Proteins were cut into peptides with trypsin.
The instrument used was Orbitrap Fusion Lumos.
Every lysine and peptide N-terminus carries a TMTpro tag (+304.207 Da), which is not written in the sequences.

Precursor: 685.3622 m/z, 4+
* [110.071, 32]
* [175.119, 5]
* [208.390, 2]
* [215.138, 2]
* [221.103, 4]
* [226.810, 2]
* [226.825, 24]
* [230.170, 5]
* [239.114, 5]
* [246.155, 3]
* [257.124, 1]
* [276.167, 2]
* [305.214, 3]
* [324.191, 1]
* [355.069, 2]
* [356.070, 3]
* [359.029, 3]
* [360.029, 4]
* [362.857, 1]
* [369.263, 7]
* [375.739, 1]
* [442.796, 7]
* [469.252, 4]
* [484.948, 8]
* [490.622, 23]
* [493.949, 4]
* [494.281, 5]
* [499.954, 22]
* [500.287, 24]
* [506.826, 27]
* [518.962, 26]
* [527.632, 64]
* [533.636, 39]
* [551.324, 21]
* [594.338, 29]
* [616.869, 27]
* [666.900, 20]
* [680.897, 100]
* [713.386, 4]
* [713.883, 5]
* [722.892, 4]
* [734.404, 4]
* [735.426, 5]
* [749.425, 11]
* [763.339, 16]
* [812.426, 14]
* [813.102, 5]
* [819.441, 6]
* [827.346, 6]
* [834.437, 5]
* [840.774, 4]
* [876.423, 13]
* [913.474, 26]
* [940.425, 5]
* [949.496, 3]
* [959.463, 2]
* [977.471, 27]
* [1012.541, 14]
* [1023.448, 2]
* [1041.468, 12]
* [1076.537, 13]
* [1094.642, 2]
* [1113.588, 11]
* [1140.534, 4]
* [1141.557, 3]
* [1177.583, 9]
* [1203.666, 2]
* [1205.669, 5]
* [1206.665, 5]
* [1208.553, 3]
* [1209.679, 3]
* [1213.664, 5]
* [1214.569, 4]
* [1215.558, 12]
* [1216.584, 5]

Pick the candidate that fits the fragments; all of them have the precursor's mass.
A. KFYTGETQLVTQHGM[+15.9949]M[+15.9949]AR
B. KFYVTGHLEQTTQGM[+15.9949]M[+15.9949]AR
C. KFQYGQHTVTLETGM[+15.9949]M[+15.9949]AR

Chosen: C (KFQYGQHTVTLETGM[+15.9949]M[+15.9949]AR). The counts of b and y ions that match are 4 for A, 4 for B and 14 for C.

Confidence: 99%
Ions assigned: 175.119 [y1] | 246.155 [y2] | 827.346 [y7] | 940.425 [y8] | 1041.468 [y9] | 1140.534 [y10] | 369.263 [b1^2] | 442.796 [b2^2] | 506.826 [b3^2] | 616.869 [b5^2] | 680.897 [b6^2] | 749.425 [b7^2] | 499.954 [b7^3] | 533.636 [b8^3] | 763.339 [y7-CH4SO] | 876.423 [y8-CH4SO] | 977.471 [y9-CH4SO] | 1076.537 [y10-CH4SO] | 1177.583 [y11-CH4SO] | 913.474 [prec^3] | 110.071 [Imm-H] | 305.214 [whole tag] | 500.287 [b7^3 M+1]